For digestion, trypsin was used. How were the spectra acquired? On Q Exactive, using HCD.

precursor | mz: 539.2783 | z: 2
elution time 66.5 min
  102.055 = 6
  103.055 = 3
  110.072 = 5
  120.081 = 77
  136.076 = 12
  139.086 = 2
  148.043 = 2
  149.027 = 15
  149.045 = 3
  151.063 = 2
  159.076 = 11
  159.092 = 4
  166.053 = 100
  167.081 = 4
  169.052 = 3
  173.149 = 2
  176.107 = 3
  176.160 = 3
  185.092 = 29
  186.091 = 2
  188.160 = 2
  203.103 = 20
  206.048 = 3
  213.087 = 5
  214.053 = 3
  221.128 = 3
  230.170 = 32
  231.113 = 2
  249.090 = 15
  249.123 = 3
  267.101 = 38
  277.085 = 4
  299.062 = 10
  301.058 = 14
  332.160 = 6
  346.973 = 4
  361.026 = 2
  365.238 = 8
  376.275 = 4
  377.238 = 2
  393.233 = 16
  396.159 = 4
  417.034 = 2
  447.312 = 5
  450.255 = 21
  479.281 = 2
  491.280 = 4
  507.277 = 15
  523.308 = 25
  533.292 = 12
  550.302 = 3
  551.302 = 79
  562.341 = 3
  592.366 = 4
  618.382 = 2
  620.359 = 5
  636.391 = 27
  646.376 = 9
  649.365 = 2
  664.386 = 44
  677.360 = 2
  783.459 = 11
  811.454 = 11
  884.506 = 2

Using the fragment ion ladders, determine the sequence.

The precursor m/z of 539.2783 at charge 2+ translates to a neutral mass of 1076.542 Da.

b ions read from the N-terminal end; the starting point is a proton (1.007):
b1 393.233: +392.226 = Y with the terminal +229.16
b2 450.255: +57.022 = G
b3 551.302: +101.047 = T
b4 664.386: +113.084 = L/I
b5 811.454: +147.068 = F
Difference between MH+ less water and the last b ion: 248.08 = tentatively M(+15.99) + T, order unknown

Partial sequence: (tmt)-YGTLF<248.08>. L is written for L/I.

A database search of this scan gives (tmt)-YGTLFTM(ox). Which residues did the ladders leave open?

248.08 Da is TM(ox), whose residues add up to 248.083.
Peptide mass: 1076.542 Da (calculated).

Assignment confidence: 0.99
Assignments:
* 166.053 = y1
* 267.101 = y2
* 393.233 = b1
* 450.255 = b2
* 551.302 = b3
* 664.386 = b4
* 811.454 = b5
* 102.055 = y1-CH4SO
* 148.043 = y1-H2O
* 203.103 = y2-CH4SO
* 249.090 = y2-H2O
* 396.159 = y3-H2O
* 533.292 = b3-H2O
* 646.376 = b4-H2O
* 365.238 = a1
* 523.308 = a3
* 636.391 = a4
* 783.459 = a5
* 507.277 = precursor-CH4SO++
* 159.076 = internal GT
* 221.128 = internal FT-CO
* 231.113 = internal FT-H2O
* 249.123 = internal FT
* 120.081 = imm(F)
* 136.076 = imm(Y)
* 230.170 = tag ion